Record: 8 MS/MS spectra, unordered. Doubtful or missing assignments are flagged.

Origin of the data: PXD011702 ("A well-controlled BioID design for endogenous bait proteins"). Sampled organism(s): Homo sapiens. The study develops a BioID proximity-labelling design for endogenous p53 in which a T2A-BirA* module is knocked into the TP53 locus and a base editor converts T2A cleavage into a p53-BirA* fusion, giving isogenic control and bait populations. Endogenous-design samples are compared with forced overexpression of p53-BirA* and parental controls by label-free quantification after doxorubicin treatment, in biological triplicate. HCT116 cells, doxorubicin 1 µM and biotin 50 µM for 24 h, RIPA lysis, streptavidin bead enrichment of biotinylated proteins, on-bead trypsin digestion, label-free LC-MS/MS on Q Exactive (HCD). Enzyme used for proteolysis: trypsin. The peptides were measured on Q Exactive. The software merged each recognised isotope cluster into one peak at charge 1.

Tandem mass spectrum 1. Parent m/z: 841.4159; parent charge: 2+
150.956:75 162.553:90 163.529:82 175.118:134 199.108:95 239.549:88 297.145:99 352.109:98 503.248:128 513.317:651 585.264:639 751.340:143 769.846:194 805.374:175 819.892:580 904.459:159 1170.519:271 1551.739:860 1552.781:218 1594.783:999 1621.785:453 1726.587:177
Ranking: none found

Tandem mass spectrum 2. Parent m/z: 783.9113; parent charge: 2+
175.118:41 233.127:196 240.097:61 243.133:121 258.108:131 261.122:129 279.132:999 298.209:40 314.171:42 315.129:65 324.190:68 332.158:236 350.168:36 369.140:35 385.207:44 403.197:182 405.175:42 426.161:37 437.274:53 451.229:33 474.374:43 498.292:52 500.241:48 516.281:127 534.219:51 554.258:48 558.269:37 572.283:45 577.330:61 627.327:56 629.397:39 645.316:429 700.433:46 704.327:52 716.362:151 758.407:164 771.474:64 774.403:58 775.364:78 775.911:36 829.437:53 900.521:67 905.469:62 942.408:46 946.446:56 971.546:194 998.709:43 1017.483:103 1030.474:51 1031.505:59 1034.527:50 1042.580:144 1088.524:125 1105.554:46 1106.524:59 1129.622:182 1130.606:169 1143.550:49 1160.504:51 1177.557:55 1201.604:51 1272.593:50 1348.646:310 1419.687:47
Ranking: no reliable match

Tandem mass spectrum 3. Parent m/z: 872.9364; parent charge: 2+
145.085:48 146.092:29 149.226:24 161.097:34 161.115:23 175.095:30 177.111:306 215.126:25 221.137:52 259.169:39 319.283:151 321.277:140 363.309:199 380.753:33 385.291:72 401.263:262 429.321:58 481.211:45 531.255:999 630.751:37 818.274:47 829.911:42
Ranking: unassigned

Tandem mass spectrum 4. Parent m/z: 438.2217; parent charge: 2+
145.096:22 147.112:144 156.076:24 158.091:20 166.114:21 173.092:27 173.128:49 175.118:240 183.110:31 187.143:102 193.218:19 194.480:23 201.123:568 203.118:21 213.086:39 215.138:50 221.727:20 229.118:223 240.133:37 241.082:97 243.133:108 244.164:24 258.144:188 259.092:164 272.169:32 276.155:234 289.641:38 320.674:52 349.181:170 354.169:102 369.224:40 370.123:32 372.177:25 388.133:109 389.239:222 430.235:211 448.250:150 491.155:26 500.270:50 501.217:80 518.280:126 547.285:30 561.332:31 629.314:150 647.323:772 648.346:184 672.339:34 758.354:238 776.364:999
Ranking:
1. VEEELEK (very likely, 95%)
Mods: none
Formula: C37H62N8O16
Precursor error: +0.5 ppm
Matched intensity: 72%
Assignments:
145.096 22 unassigned
147.112 144 y1
156.076 24 unassigned
158.091 20 unassigned
166.114 21 unassigned
173.092 27 unassigned
173.128 49 unassigned
175.118 240 unassigned
183.110 31 unassigned
187.143 102 unassigned
193.218 19 unassigned
194.480 23 unassigned
201.123 568 a2
203.118 21 unassigned
213.086 39 unassigned
215.138 50 internal-EL-CO
221.727 20 unassigned
229.118 223 b2
240.133 37 unassigned
241.082 97 internal-EE-H2O
243.133 108 internal-EL
244.164 24 unassigned
258.144 188 y2-H2O
259.092 164 internal-EE
272.169 32 unassigned
276.155 234 y2
289.641 38 unassigned
320.674 52 unassigned
349.181 170 unassigned
354.169 102 unassigned
369.224 40 unassigned
370.123 32 internal-EEE-H2O
372.177 25 internal-EEL
388.133 109 internal-EEE
389.239 222 y3
430.235 211 unassigned
448.250 150 unassigned
491.155 26 unassigned
500.270 50 y4-H2O
501.217 80 internal-EEEL
518.280 126 y4
547.285 30 unassigned
561.332 31 unassigned
629.314 150 y5-H2O
647.323 772 y5
648.346 184 unassigned
672.339 34 unassigned
758.354 238 y6-H2O
776.364 999 y6

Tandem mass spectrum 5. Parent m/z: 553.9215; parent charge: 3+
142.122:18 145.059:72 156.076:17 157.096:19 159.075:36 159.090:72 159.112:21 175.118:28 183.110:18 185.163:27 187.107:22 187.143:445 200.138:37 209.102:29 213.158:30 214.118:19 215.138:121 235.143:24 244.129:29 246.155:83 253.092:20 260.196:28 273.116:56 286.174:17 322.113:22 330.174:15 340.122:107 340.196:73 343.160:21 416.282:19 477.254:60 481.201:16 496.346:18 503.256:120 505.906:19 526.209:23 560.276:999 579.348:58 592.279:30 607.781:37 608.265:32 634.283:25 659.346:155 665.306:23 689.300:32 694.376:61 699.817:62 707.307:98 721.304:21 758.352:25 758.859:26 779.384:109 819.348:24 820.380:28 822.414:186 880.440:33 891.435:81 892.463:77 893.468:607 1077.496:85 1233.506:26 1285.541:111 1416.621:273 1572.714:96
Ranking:
1. VSGYHYGLLTCESCK (toss-up, 60%)
Assignments:
142.122 18 unassigned
145.059 72 unassigned
156.076 17 unassigned
157.096 19 unassigned
159.075 36 unassigned
159.090 72 unassigned
159.112 21 a2
175.118 28 unassigned
183.110 18 unassigned
185.163 27 unassigned
187.107 22 b2
187.143 445 unassigned
200.138 37 unassigned
209.102 29 unassigned
213.158 30 unassigned
214.118 19 unassigned
215.138 121 unassigned
235.143 24 unassigned
244.129 29 b3
246.155 83 unassigned
253.092 20 unassigned
260.196 28 unassigned
273.116 56 unassigned
286.174 17 unassigned
322.113 22 unassigned
330.174 15 unassigned
340.122 107 unassigned
340.196 73 unassigned
343.160 21 unassigned
416.282 19 unassigned
477.254 60 unassigned
481.201 16 unassigned
496.346 18 unassigned
503.256 120 unassigned
505.906 19 unassigned
526.209 23 unassigned
560.276 999 unassigned
579.348 58 unassigned
592.279 30 unassigned
607.781 37 unassigned
608.265 32 unassigned
634.283 25 unassigned
659.346 155 unassigned
665.306 23 unassigned
689.300 32 b6-H2O
694.376 61 unassigned
699.817 62 y12-H2O(2+)
707.307 98 b6
721.304 21 unassigned
758.352 25 unassigned
758.859 26 unassigned
779.384 109 unassigned
819.348 24 unassigned
820.380 28 unassigned
822.414 186 unassigned
880.440 33 unassigned
891.435 81 unassigned
892.463 77 unassigned
893.468 607 unassigned
1077.496 85 unassigned
1233.506 26 unassigned
1285.541 111 unassigned
1416.621 273 y12
1572.714 96 unassigned

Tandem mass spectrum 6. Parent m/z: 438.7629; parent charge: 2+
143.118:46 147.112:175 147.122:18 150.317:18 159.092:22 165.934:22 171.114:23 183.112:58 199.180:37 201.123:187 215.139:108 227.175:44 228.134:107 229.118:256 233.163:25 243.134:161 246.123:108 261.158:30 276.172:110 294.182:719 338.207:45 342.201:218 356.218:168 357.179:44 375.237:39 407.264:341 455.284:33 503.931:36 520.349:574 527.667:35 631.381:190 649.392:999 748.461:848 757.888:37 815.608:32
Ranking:
1. GAVEIIFK (very likely, 95%)
Mods: none
Formula: C42H69N9O11
Precursor error: -0.5 ppm
Matched intensity: 93%
Assignments:
143.118 46 internal-AV-CO
147.112 175 y1
147.122 18 unassigned
150.317 18 unassigned
159.092 22 unassigned
165.934 22 unassigned
171.114 23 internal-AV
183.112 58 unassigned
199.180 37 internal-II-CO
201.123 187 internal-VE-CO
215.139 108 internal-EI-CO
227.175 44 internal-II
228.134 107 b3
229.118 256 internal-VE
233.163 25 internal-IF-CO
243.134 161 internal-EI
246.123 108 unassigned
261.158 30 internal-IF
276.172 110 y2-H2O
294.182 719 y2
338.207 45 internal-EII-H2O
342.201 218 internal-VEI
356.218 168 internal-EII
357.179 44 b4
375.237 39 unassigned
407.264 341 y3
455.284 33 internal-VEII
503.931 36 unassigned
520.349 574 y4
527.667 35 unassigned
631.381 190 y5-H2O
649.392 999 y5
748.461 848 y6
757.888 37 unassigned
815.608 32 unassigned

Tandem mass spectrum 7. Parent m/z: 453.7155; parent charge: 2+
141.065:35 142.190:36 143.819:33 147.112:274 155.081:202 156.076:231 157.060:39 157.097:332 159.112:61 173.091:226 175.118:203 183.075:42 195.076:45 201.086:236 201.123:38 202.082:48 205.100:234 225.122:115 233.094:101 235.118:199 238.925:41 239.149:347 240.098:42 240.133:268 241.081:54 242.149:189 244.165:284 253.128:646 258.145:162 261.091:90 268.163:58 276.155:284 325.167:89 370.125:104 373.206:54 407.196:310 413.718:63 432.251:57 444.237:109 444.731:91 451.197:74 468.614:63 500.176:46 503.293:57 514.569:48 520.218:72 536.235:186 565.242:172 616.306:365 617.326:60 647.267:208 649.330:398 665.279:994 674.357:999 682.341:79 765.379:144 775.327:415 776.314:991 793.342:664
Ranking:
1. IQEEMEK (very likely, 95%)
Mods: none
Formula: C37H63N9O15S
Precursor error: +0.0 ppm
Matched intensity: 40%
Assignments:
141.065 35 unassigned
142.190 36 unassigned
143.819 33 unassigned
147.112 274 y1
155.081 202 unassigned
156.076 231 unassigned
157.060 39 unassigned
157.097 332 unassigned
159.112 61 unassigned
173.091 226 unassigned
175.118 203 unassigned
183.075 42 unassigned
195.076 45 unassigned
201.086 236 unassigned
201.123 38 unassigned
202.082 48 unassigned
205.100 234 unassigned
225.122 115 b2-NH3
233.094 101 unassigned
235.118 199 unassigned
238.925 41 unassigned
239.149 347 unassigned
240.098 42 unassigned
240.133 268 unassigned
241.081 54 unassigned
242.149 189 b2
244.165 284 unassigned
253.128 646 unassigned
258.145 162 y2-H2O
261.091 90 unassigned
268.163 58 unassigned
276.155 284 y2
325.167 89 unassigned
370.125 104 unassigned
373.206 54 unassigned
407.196 310 y3
413.718 63 unassigned
432.251 57 unassigned
444.237 109 unassigned
444.731 91 unassigned
451.197 74 unassigned
468.614 63 unassigned
500.176 46 unassigned
503.293 57 unassigned
514.569 48 unassigned
520.218 72 unassigned
536.235 186 y4
565.242 172 unassigned
616.306 365 unassigned
617.326 60 unassigned
647.267 208 y5-H2O
649.330 398 unassigned
665.279 994 y5
674.357 999 unassigned
682.341 79 unassigned
765.379 144 unassigned
775.327 415 y6-H2O
776.314 991 y6-NH3
793.342 664 y6

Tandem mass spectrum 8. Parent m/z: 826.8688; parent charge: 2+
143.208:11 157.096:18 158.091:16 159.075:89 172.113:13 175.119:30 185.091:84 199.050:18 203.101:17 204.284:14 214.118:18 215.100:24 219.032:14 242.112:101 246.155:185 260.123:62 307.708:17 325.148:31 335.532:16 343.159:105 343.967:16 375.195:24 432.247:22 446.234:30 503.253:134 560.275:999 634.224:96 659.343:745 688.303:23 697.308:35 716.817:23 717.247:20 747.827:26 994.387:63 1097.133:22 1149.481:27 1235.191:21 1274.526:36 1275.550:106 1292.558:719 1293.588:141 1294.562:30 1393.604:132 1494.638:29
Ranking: unassigned